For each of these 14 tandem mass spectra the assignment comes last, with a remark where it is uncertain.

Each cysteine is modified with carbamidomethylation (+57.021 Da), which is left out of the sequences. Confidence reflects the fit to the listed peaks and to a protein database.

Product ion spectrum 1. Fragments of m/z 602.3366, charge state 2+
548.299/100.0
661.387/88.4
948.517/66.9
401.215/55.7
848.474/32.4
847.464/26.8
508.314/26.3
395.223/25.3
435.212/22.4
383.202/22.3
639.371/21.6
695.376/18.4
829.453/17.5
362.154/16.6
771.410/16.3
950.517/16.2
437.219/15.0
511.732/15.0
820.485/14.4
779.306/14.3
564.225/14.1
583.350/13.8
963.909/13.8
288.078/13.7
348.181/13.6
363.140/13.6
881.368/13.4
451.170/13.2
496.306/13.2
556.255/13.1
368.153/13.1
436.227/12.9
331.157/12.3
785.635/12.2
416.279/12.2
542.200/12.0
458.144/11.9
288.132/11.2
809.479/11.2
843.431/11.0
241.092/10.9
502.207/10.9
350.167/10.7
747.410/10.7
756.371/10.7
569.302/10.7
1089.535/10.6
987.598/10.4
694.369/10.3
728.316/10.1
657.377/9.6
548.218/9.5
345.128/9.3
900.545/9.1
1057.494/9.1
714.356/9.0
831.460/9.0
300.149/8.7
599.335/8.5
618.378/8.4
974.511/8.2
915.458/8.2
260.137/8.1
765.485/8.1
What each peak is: 548.299 y5, 661.387 y6, 948.517 y8, 401.215 int. LTW, 847.464 y7, 435.212 y4, 829.453 y7-18, 348.181 y3, 331.157 y3-17
Possible sequences:
- AALTWILSSNK | 0.99
Elemental formula: C55H90N14O16; Calculated mass: 1202.6659 Da; Bonds covered: 6 of 10; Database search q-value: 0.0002; Precursor neutral mass: 1202.659 Da

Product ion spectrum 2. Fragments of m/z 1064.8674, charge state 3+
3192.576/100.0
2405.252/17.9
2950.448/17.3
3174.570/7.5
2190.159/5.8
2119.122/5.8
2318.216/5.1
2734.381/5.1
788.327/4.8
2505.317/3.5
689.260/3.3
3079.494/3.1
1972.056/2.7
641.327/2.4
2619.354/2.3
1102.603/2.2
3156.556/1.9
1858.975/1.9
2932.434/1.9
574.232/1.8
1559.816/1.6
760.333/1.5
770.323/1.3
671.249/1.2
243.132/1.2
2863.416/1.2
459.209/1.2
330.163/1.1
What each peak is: 3192.576 prec, 2405.252 y21, 2950.448 y26, 2190.159 y19, 2119.122 y18, 2318.216 y20, 2734.381 y24, 788.327 b7, 689.260 b6, 3079.494 y27, 1972.056 y17, 641.327 y5, 2619.354 y23, 1102.603 y9, 1858.975 y16, 2932.434 y26-18, 574.232 b5, 1559.816 y13, 760.333 a7, 770.323 b7-18, 671.249 b6-18, 243.132 b2, 2863.416 y25, 459.209 b4, 330.163 b3
Possible sequences:
- LESEDDVSQAFLEAVAEEKPHVKPYFSK | 0.99
Elemental formula: C144H218N34O48; Calculated mass: 3191.5663 Da; Bonds covered: 15 of 27; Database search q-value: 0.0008; Precursor neutral mass: 3191.580 Da

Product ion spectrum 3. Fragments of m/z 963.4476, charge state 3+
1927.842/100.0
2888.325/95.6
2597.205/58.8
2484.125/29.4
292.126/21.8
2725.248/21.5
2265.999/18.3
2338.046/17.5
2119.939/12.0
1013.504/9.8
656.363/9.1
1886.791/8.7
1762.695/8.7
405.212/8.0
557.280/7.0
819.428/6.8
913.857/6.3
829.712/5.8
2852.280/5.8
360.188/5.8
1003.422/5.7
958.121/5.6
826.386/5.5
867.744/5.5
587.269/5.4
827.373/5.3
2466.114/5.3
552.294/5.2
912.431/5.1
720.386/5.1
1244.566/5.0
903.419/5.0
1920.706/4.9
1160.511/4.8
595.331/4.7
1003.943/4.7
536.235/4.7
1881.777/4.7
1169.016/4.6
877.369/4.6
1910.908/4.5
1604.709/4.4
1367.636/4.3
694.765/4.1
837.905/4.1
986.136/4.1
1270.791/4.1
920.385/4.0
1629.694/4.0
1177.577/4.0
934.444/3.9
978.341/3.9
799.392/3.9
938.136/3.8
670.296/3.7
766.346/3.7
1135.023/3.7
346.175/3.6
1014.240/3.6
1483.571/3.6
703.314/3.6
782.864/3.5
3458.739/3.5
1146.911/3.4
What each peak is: 2888.325 prec, 2597.205 y22, 2484.125 y21, 292.126 b2, 2725.248 y23, 2265.999 y19, 1013.504 y8, 656.363 y5, 405.212 b3, 557.280 y4, 819.428 y6, 1003.422 y17^2, 587.269 y9^2, 2466.114 y21-18, 1160.511 y20-17^2, 1169.016 y20^2, 703.314 y11^2
Possible sequences:
- YQLFAFISHMGTSTMCGHYVCHIK | 0.99
Elemental formula: C129H190N34O34S4; Calculated mass: 2887.3067 Da; Bonds covered: 12 of 23; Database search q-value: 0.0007; Precursor neutral mass: 2887.321 Da

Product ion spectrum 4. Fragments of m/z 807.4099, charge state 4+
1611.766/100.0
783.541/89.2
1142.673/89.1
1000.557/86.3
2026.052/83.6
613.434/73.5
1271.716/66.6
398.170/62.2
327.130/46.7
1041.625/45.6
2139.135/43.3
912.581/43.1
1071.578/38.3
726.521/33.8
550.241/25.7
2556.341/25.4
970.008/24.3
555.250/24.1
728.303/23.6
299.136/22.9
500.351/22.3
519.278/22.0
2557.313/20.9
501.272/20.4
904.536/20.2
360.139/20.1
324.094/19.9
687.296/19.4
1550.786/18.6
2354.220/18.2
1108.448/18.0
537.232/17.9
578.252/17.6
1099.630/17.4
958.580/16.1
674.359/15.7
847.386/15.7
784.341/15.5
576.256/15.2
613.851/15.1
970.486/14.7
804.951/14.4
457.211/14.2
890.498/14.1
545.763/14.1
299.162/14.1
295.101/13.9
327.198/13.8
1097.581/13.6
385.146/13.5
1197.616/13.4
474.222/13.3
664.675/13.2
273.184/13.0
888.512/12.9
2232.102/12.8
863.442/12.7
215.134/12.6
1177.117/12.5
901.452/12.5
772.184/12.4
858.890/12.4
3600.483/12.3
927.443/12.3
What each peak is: 1000.557 y8, 2026.052 y18, 398.170 b3, 327.130 b2, 2139.135 y19, 2556.341 y24, 970.008 y17^2, 728.303 b6, 299.136 a2, 1099.630 y9, 804.951 y14^2
Possible sequences:
- YYALCGFGGVLSCGLTHTAVVPLDLVKCR | 0.90
Elemental formula: C144H228N38O40S3; Calculated mass: 3225.6137 Da; Bonds covered: 10 of 28; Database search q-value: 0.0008; Precursor neutral mass: 3225.610 Da

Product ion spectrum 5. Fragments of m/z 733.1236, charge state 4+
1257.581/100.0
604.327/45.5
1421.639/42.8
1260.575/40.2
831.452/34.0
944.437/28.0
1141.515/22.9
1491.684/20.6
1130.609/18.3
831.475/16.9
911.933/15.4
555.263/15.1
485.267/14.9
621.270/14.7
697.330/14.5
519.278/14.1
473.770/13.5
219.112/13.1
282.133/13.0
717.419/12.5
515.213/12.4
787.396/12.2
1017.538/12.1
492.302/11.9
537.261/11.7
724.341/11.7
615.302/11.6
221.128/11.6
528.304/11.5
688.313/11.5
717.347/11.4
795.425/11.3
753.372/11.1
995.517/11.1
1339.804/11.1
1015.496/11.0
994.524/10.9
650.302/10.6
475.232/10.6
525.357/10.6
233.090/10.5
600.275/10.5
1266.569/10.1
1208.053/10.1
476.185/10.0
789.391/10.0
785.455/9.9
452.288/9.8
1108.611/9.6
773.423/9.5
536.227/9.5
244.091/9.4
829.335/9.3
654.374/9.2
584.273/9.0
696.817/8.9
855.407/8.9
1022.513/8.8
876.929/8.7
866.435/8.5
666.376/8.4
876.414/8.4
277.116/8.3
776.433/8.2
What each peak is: 1257.581 b13, 604.327 y5, 831.452 y7, 944.437 b9, 1491.684 b15, 911.933 b18^2, 485.267 y4-18, 717.419 y6, 1015.496 b10, 994.524 y8, 855.407 b8-18, 876.414 b17^2
Possible sequences:
- KGYGLCHGAAGNAYAFLALYNLTQDLK | 0.90
Elemental formula: C133H201N35O38S; Calculated mass: 2928.4592 Da; Bonds covered: 10 of 26; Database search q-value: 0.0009; Precursor neutral mass: 2928.465 Da

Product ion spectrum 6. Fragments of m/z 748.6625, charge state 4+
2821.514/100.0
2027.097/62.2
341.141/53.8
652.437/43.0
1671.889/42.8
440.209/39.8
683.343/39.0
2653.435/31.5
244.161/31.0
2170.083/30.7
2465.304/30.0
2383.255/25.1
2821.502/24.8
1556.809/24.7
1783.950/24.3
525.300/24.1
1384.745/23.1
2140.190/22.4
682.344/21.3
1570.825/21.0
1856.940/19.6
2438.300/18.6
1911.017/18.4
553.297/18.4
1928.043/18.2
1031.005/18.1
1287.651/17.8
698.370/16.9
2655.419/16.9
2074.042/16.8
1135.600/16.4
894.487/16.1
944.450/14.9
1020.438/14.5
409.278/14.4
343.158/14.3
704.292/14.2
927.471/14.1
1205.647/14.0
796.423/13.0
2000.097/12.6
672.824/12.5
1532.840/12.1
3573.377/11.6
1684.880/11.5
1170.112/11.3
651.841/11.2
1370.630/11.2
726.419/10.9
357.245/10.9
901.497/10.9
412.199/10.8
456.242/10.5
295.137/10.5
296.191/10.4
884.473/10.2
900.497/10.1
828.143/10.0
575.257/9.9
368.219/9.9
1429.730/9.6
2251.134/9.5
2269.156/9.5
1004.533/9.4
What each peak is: 2821.514 y27, 2027.097 y19, 652.437 y6, 1671.889 y16, 2653.435 y25, 244.161 y2, 1556.809 y15-18, 2140.190 y20, 1911.017 y18-17, 553.297 int. PAGDVL, 1928.043 y18, 409.278 int. PVVI, 343.158 int. AGDV, 357.245 y3, 900.497 y17^2, 575.257 int. PHEGPG
Possible sequences:
- GLPAGDVLELVQKPHEGPGEMGKPVVIPK | 0.90
Elemental formula: C135H223N35O39S; Calculated mass: 2990.6263 Da; Bonds covered: 10 of 28; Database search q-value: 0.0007; Precursor neutral mass: 2990.621 Da

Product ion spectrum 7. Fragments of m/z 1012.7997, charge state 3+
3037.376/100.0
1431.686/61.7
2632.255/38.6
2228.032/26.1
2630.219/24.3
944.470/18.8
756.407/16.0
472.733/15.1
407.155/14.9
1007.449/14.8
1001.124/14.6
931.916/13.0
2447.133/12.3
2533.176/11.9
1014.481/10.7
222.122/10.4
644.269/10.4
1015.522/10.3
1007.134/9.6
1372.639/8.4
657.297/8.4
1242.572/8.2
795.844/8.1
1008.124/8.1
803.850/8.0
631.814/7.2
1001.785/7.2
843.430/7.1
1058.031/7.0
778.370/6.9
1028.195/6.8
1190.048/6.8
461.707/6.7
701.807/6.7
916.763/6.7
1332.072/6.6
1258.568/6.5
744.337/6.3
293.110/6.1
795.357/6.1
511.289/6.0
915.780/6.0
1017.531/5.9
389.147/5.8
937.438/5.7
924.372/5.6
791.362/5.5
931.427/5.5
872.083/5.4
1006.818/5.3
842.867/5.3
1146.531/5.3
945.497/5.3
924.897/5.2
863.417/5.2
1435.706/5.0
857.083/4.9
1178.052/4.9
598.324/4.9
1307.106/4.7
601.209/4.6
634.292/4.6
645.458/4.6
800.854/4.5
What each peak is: 1431.686 y14, 2228.032 y21, 2630.219 y25, 944.470 y9, 756.407 y7, 407.155 b3, 2533.176 y24, 644.269 b6-18, 1015.522 y10, 1007.134 prec-17^3, 1372.639 y26^2, 843.430 y8, 1332.072 b25^2, 1258.568 y24-17^2, 293.110 b2, 511.289 y4, 389.147 b3-18, 924.372 b8, 842.867 b15-18^2, 598.324 y5, 1307.106 y25-17^2
Possible sequences:
- EYNPSAFDSHWLGTPSTMATSASSHLNK | 0.90
Elemental formula: C132H194N36O45S; Calculated mass: 3035.3719 Da; Bonds covered: 13 of 27; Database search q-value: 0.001; Precursor neutral mass: 3035.377 Da

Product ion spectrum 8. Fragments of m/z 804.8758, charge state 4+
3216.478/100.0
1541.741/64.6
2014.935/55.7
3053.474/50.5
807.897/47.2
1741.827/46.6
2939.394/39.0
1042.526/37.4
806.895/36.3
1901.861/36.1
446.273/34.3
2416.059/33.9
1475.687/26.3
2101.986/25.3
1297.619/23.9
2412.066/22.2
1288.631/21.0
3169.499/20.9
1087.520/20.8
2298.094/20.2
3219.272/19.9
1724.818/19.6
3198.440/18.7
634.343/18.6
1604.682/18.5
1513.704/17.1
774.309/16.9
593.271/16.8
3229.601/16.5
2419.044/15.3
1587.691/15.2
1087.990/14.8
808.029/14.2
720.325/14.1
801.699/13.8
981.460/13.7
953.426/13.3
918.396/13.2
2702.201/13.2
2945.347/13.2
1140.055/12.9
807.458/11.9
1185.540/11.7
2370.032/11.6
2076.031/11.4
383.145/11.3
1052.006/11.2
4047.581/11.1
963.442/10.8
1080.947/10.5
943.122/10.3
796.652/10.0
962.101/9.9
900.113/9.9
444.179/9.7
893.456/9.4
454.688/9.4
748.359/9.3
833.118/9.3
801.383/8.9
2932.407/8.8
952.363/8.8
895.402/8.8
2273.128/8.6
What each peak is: 3216.478 prec, 1541.741 y14, 2014.935 y18, 3053.474 y27, 1741.827 y16, 2939.394 y26, 1042.526 y10, 806.895 y15^2, 1901.861 y17, 446.273 y4, 1475.687 b12, 2101.986 y19, 1297.619 b11-18, 1724.818 y16-17, 634.343 y12^2, 1604.682 b13, 593.271 b10-17^2, 1587.691 b13-17, 1087.990 b18^2, 918.396 b15^2, 1185.540 b10-17, 962.101 b25^3
Possible sequences:
- YNDFLHDPLSLCEACNPKPNAENAISAR | 0.90
Elemental formula: C137H210N40O46S2; Calculated mass: 3215.4764 Da; Bonds covered: 13 of 27; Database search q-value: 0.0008; Precursor neutral mass: 3215.474 Da

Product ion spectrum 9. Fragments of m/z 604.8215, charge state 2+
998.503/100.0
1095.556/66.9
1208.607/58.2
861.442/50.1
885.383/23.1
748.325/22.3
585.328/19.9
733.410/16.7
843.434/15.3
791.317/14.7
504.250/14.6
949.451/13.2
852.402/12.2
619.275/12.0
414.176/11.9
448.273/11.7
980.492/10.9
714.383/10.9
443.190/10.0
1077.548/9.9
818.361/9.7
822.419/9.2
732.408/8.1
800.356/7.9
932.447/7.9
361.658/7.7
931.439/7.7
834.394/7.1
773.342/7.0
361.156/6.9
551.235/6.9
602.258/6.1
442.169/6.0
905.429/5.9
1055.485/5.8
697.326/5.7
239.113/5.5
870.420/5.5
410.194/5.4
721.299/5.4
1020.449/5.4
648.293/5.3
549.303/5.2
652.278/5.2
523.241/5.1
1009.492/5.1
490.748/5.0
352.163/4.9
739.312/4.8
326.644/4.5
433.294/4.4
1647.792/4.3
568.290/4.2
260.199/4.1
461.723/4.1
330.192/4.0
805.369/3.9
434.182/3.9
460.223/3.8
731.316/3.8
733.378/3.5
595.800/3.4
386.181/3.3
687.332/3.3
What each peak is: 998.503 y8, 1095.556 y9, 861.442 y7, 585.328 y5, 843.434 y7-18, 949.451 b8, 414.176 int. HEF, 448.273 y4, 980.492 y8-18, 714.383 y6-18, 1077.548 y9-18, 732.408 y6, 932.447 b8-18 M+1, 931.439 b8-18, 551.235 int. HEFH, 239.113 int. HT, 490.748 y8-18^2, 260.199 y2, 330.192 b3-18, 386.181 int. FHT
Possible sequences:
- IPHEFHTSIK | 0.99
Elemental formula: C56H85N15O15; Calculated mass: 1207.6350 Da; Bonds covered: 7 of 9; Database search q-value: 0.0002; Precursor neutral mass: 1207.628 Da

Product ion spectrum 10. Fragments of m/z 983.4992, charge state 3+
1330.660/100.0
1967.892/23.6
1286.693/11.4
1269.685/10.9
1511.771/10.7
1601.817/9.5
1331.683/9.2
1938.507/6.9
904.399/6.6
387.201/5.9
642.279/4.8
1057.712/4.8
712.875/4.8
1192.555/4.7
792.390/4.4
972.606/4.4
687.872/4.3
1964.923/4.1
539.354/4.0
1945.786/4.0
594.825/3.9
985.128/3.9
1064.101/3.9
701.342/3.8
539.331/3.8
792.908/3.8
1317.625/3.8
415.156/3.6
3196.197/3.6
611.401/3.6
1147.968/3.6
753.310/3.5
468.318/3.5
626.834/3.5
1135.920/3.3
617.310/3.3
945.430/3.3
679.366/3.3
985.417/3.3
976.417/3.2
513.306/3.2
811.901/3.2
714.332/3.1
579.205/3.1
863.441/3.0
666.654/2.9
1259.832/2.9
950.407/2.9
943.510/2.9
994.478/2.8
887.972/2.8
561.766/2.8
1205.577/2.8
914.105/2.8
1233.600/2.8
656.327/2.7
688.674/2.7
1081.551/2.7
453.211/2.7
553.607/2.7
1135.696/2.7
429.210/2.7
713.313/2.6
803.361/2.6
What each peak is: 1330.660 y14, 1286.693 b15, 539.354 b6, 701.342 y15^2, 468.318 b5, 617.310 y13^2, 994.478 y10, 1205.577 y27^2, 1233.600 y13
Possible sequences:
- VLAALAASTGSSSVASSSAPPAASSGQATTQSK | 0.60
Precursor neutral mass: 2947.476 Da

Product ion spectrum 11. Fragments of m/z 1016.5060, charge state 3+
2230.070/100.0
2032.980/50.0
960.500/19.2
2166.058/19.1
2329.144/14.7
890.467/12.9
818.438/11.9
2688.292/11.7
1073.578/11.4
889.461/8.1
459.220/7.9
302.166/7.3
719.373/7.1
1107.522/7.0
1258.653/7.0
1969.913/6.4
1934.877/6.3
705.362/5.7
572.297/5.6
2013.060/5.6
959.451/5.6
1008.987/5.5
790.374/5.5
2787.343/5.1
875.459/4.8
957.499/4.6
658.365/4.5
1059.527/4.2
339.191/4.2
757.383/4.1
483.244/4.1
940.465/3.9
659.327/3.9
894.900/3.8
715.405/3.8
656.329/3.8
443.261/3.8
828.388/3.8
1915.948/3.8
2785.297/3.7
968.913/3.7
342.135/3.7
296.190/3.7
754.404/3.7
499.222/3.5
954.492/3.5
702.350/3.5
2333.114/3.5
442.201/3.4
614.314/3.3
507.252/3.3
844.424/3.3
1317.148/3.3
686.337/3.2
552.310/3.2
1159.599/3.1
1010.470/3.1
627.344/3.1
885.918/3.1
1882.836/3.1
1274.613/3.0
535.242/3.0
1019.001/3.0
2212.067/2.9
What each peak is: 2230.070 y19, 2329.144 y20, 818.438 b8, 2688.292 y24, 719.373 b7, 1934.877 y16, 2787.343 y25, 483.244 y4, 702.350 b7-17, 1274.613 b23-17^2, 2212.067 y19-18
Possible sequences:
- IFVGSSQVPVVFENTDLHSYVVM[Oxidation]NHGR | 0.60
Precursor neutral mass: 3046.496 Da

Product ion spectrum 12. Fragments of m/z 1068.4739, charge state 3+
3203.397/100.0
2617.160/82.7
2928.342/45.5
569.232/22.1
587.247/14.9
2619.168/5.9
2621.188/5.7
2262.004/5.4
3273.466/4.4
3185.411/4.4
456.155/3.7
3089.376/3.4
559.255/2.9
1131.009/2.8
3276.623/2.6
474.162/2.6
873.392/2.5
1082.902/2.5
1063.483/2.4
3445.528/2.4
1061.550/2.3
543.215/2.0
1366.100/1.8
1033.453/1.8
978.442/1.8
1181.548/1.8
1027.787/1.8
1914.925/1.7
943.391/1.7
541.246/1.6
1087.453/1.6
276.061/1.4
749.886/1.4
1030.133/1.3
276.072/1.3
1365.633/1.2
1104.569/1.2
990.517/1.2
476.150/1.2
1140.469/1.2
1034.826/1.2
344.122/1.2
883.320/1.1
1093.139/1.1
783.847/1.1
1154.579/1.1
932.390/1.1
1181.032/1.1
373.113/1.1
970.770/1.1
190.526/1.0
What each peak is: 3203.397 prec, 2617.160 y23, 2928.342 y26, 569.232 b5-18, 587.247 b5, 456.155 b4-18, 559.255 a5, 1131.009 y20^2, 474.162 b4, 1914.925 y17, 943.391 b8, 276.061 b2, 1030.133 y27^3, 1365.633 y24^2, 990.517 y9, 373.113 b3
Possible sequences:
- DCPTLPCVEGCECQSGHILSGTTCVPLR | 0.90
Elemental formula: C129H211N39O46S5; Calculated mass: 3202.3974 Da; Bonds covered: 8 of 27; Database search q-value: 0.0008; Precursor neutral mass: 3202.400 Da

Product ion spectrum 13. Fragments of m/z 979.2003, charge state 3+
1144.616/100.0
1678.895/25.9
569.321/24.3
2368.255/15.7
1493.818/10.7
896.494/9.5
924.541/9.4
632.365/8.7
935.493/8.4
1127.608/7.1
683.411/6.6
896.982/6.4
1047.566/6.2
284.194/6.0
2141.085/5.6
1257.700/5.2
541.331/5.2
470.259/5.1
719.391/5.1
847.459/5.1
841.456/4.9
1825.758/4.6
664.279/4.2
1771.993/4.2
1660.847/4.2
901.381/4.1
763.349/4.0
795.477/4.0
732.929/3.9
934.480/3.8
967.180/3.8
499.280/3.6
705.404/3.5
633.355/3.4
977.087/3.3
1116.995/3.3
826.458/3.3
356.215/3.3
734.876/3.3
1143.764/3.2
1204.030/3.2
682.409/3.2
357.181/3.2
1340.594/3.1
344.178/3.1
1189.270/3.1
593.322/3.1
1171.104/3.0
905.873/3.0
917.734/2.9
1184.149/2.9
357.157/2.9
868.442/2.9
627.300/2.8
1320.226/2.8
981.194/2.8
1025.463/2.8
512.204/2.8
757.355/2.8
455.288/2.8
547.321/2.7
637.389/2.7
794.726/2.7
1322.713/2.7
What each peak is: 1144.616 y11, 1678.895 b16, 569.321 b6, 896.494 b17^2, 924.541 b9, 632.365 y6, 1127.608 y21^2, 1047.566 y10, 284.194 int. IGL, 2141.085 y20, 1257.700 y12, 541.331 a6, 470.259 b5, 719.391 y7, 847.459 y8, 1660.847 b16-18, 934.480 y9, 356.215 int. ILE, 682.409 b7, 357.181 b4, 1184.149 y22^2, 455.288 int. VILE
Possible sequences:
- ADIGLVILEKPIDGDEIPLSQSPSTSLK | 0.90
Elemental formula: C130H219N31O45; Calculated mass: 2934.5801 Da; Bonds covered: 13 of 27; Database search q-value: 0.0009; Precursor neutral mass: 2934.579 Da

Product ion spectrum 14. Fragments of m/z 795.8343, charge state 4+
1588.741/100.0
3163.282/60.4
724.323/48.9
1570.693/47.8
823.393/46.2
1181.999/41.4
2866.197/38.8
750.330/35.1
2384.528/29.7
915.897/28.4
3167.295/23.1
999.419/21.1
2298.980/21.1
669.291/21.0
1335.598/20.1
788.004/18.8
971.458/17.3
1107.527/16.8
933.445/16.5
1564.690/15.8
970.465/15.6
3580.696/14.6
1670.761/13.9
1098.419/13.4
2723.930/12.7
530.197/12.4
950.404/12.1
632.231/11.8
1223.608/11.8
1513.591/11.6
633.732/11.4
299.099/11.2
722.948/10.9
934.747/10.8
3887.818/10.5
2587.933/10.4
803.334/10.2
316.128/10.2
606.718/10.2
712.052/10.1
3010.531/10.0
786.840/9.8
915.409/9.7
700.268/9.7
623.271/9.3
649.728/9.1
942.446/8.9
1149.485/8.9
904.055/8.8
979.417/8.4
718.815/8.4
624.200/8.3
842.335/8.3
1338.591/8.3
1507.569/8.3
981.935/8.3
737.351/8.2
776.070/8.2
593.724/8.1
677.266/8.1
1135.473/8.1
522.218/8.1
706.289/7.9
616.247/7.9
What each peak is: 724.323 y6, 1570.693 y14, 823.393 y7, 750.330 y13^2, 788.004 y21^3, 1107.527 y9, 970.465 y8, 530.197 b8-17^2, 632.231 b10-17^2, 316.128 b2, 915.409 y16^2, 623.271 y5, 979.417 y18^2
Possible sequences:
- WECTNKPCM[Oxidation]GACVAYGDGHFVTFDGER | 0.90
Elemental formula: C135H194N38O44S4; Calculated mass: 3179.2994 Da; Bonds covered: 11 of 26; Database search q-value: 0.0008; Precursor neutral mass: 3179.308 Da

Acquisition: Derived from Mus musculus. Peptides were produced with trypsin as the protease. Measurements were performed with timsTOF Pro as the instrument. Fragments with a clear isotope pattern were recalculated as singly charged ions.